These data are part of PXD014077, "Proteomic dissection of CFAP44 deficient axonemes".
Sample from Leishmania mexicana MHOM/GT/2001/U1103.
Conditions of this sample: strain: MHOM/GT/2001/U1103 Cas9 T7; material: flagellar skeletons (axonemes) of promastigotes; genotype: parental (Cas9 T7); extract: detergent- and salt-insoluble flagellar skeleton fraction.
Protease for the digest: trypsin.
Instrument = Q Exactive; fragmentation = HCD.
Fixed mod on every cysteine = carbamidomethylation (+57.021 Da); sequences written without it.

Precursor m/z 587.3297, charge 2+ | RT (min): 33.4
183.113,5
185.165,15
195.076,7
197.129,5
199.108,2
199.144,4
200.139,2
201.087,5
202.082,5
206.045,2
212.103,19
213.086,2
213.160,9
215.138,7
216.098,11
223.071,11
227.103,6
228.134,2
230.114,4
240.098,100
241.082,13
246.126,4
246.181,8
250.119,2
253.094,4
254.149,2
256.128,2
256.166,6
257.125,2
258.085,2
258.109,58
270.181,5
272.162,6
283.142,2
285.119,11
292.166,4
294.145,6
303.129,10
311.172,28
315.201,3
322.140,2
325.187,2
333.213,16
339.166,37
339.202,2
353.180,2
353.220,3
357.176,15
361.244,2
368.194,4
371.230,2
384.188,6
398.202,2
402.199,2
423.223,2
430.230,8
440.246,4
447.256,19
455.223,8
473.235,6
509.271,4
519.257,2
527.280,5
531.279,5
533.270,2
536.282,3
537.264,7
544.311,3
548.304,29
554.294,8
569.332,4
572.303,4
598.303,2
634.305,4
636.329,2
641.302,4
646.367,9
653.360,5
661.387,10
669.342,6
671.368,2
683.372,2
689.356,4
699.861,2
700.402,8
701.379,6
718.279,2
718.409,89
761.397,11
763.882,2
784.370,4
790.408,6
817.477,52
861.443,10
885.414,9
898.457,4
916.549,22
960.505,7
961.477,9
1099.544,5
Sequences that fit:
* EQVVGLTNSVK	0.99
Calculated mass: 1172.6401 Da
Precursor mass error: +4.0 ppm
Matched intensity: 64%
Backbone bonds with an ion: 8 of 10
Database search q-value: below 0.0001
From protein: Proteasome regulatory non-ATP-ase subunit,putative (LMXM_19_1120, E9AS63)
Position in protein: 394-404
Species: Leishmania mexicana
Order not shown by the fragments: E1-Q2, V10-K11
Interpreted peaks: 197.129 int(LT-H2O); 199.144 int(VV); 200.139 int(QV-CO); 202.082 int(NS); 215.138 int(LT); 216.098 int(TN); 228.134 int(QV); 230.114 a2; 240.098 b2-H2O; 241.082 b2-NH3; 246.181 y2; 254.149 int(GLT-H2O); 256.166 int(VVG); 258.109 b2; 270.181 int(VGL); 272.162 int(GLT); 285.119 int(TNS-H2O); 303.129 int(TNS); 315.201 y3-H2O; 333.213 y3; 339.166 b3-H2O; 357.176 b3; 371.230 int(VGLT); 402.199 int(TNSV); 430.230 y4-NH3; 447.256 y4; 531.279 y5-NH3; 548.304 y5; 661.387 y6; 700.402 y7-H2O; 701.379 y7-NH3; 718.409 y7; 817.477 y8; 916.549 y9
Likely interfering peptide: VLVATGNEITR, charge 2, m/z 586.84; its peaks: 213.160 b2; 689.356 y6; 790.408 y7; 861.443 y8; 960.505 y9